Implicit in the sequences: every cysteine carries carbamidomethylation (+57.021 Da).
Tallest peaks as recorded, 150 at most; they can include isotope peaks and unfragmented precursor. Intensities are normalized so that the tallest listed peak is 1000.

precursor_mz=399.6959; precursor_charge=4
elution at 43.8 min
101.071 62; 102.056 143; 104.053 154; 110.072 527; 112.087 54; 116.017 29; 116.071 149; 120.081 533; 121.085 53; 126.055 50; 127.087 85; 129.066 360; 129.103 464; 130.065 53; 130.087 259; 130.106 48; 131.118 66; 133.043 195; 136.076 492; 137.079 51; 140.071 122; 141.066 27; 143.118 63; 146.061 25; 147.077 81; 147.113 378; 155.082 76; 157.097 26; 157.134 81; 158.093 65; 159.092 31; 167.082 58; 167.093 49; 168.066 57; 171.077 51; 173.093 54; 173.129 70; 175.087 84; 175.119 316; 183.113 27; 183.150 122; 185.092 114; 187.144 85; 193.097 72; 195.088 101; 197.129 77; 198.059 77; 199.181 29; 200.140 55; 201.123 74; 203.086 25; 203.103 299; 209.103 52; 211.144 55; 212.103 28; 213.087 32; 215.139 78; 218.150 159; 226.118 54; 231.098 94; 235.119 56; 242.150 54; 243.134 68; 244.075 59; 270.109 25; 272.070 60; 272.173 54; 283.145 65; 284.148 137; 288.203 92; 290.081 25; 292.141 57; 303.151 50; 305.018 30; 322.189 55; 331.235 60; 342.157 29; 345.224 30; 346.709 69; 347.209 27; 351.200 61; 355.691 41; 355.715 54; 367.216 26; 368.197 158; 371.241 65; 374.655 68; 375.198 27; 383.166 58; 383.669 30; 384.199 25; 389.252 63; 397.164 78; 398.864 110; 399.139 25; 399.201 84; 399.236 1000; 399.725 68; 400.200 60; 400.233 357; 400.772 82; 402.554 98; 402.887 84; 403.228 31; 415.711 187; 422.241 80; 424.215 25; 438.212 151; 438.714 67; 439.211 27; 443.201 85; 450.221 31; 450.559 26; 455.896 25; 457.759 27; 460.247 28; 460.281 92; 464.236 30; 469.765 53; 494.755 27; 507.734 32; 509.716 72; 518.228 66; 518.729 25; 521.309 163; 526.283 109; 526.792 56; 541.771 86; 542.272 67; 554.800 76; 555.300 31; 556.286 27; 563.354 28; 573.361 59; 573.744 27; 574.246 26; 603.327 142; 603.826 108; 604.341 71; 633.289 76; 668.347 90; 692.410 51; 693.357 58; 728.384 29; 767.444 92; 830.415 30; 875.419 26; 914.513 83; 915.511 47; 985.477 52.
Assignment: TECPGHFGHIELAK
How sure: 99%
Mods: only the fixed ones
Error: -1.1 ppm
Matched intensity: 35%
Protein match: DNA-directed RNA polymerase II subunit RPB1 (POLR2A, P24928)
Organism: Homo sapiens
Precursor neutral mass: 1594.754 Da
Residues the ladder does not order: T1-E2
Identified fragments:
- 120.08: immonium F
- 110.07: immonium H
- 129.10: y1-H2O
- 147.11: y1
- 203.10: a2
- 130.09: y1-NH3
- 133.04: immonium C(cam)
- 218.15: y2
- 102.06: immonium E
- 603.33: y11^2
- 526.28: y9^2
- 603.83: y11^2 M+1
- 402.55: y11^3
- 231.10: b2
- 460.28: y4
- 767.44: y7
- 402.89: y11^3 M+1
- 914.51: y8
- 554.80: y10^2
- 633.29: int(PGHFGH)
- 201.12: y2-NH3
- 346.71: y6-H2O^2
- 331.24: y3
- 573.36: y5
- 292.14: int(PGH)
- 200.14: y2-H2O
- 355.72: y6^2
- 121.09: immonium F M+1
- 692.41: y6-H2O
- 130.11: y1-H2O M+1
- 915.51: y8 M+1
- 213.09: b2-H2O
- 555.30: y10^2 M+1
- 342.16: int(GHF)
- 347.21: y6-H2O^2 M+1
- 439.21: int(PGHF)
- 457.76: y8^2
- 455.90: y12^3

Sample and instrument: Material from Homo sapiens was analysed. Recorded for this sample: material: bladder tissue; method: LC-MS/MS, Q Exactive HF. Frag. method: HCD.